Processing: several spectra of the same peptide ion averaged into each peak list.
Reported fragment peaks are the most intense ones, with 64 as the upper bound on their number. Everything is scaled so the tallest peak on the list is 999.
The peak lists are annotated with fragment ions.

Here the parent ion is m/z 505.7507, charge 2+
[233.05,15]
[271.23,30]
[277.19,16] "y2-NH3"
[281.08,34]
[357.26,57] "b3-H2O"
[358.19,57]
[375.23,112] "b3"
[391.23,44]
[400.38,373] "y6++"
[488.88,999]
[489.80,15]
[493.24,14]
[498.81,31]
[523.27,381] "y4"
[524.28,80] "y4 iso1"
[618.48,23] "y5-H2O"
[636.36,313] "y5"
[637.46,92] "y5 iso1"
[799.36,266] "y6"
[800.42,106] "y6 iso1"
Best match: NPYLDNFK (confidence 90%)
Elemental formula: C47H67N11O14 | Calculated monoisotopic mass: 1009.4869 Da | Bond coverage: 3 of 7 | Taxon: Plasmodium falciparum

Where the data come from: The specimen is from Plasmodium falciparum. The technique used to fragment the peptides was CID. Fragment tolerance: 0.5 m/z.